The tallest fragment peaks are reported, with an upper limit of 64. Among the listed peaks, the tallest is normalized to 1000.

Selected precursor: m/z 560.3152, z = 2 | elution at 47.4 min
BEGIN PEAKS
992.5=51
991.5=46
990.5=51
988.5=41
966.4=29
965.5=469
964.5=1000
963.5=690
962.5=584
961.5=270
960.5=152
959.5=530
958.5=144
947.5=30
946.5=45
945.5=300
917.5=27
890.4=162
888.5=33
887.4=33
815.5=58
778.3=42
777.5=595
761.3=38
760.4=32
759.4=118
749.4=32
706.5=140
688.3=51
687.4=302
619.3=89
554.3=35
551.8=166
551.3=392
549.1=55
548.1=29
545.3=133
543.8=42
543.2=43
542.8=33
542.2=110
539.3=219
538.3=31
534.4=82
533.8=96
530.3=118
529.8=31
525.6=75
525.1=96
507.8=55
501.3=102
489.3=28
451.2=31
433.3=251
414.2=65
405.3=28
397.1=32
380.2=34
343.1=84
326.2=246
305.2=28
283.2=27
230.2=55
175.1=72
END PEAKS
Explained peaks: [(175.1, "y1"), (343.1, "y3"), (414.2, "y4"), (501.3, "y5"), (687.4, "y6"), (433.3, "b1"), (619.3, "b2"), (706.5, "b3"), (777.5, "b4"), (945.5, "b6"), (326.2, "y3-NH3"), (759.4, "b4-H2O"), (405.3, "a1"), (749.4, "a4"), (917.5, "a6"), (551.3, "parent-H2O^2"), (778.3, "b4+i"), (946.5, "b6+i")]
Putative IDs:
1) [+304.2071]-QWSAPAR: secure
Modifications: a TMTpro tag on the N-terminus | Elemental formula: C44[13C]7H79N13[15N]2O13 | Theoretical neutral mass: 1118.6157 Da | Share of listed intensity explained: 32% | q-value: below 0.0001 | Source protein: biotin--[biotin carboxyl-carrier protein] ligase (KY5_5063, A0A291QEE3) | Position in protein: 79-85 | Taxon: Streptomyces formicae | Measured neutral mass: 1118.616 Da | Order taken from the database: P5-A6

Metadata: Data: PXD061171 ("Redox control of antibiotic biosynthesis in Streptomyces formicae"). This one is from Streptomyces formicae. Recorded for this sample: material: whole-cell biomass; medium: SFM agar; time: 5 days growth. enzyme=trypsin. The instrument in this experiment was Orbitrap Eclipse; ions were fragmented by CID. MS2 resolution: low (0.5 m/z tolerance).